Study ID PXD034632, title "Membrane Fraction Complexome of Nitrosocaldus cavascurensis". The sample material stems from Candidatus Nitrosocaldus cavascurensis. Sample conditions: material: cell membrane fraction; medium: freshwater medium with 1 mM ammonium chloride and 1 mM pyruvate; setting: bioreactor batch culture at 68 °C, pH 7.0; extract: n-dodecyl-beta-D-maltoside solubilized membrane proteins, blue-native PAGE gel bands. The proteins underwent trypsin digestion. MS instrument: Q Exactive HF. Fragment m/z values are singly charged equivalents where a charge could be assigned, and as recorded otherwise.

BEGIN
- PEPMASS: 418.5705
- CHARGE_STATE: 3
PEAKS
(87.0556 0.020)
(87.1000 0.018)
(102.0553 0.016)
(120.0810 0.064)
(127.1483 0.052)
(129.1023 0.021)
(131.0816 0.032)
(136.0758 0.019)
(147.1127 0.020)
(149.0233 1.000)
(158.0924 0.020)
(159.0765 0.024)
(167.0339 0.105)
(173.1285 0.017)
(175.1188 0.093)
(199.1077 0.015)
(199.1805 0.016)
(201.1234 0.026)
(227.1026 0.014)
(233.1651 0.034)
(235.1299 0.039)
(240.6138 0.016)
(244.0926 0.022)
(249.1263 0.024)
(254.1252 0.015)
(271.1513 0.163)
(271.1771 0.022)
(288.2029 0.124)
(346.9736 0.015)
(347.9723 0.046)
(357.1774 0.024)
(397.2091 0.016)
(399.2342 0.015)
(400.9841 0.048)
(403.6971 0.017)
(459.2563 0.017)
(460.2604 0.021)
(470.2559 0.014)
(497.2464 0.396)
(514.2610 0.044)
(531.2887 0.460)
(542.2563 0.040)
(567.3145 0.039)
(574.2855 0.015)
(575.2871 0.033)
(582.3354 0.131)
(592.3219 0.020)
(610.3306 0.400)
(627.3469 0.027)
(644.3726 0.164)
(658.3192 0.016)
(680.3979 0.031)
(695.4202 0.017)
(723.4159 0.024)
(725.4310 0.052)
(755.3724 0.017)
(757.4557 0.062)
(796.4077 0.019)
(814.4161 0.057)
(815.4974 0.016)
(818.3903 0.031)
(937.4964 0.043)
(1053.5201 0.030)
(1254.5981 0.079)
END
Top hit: RNPELINELR
Probability correct: 99%
Modified residues: none | Formula: C53H92N18O17 | Monoisotopic mass: 1252.6888 Da | Precursor error: +0.7 ppm | Share of listed intensity explained: 53% | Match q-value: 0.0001 | From protein: Uncharacterized protein (NCAV_1485, A0A2K5ASN8) | Location: 101-110 | Precursor neutral mass: 1252.690 Da | Order taken from the database: R1-N2, P3-E4, N7-E8
Fragment assignments: 175.12 is y1+, 288.20 is y2+, 531.29 is y4+, 644.37 is y5+, 757.46 is y6+, 271.15 is b2+, 497.25 is b4+, 249.13 is b4++, 610.33 is b5+, 723.42 is b6+, 158.09 is y1-NH3+, 271.18 is y2-NH3+, 399.23 is y3-H2O+, 514.26 is y4-NH3+, 627.35 is y5-NH3+, 254.13 is b2-NH3+, 240.61 is b4-NH3++, 592.32 is b5-H2O+, 582.34 is a5+, 695.42 is a6+, 199.11 is int. PE-CO, 227.10 is int. PE, 244.09 is int. NE, 357.18 is int. INE, 470.26 is int. ELIN, 567.31 is int. PELIN, 87.06 is imm(N), 102.06 is imm(E)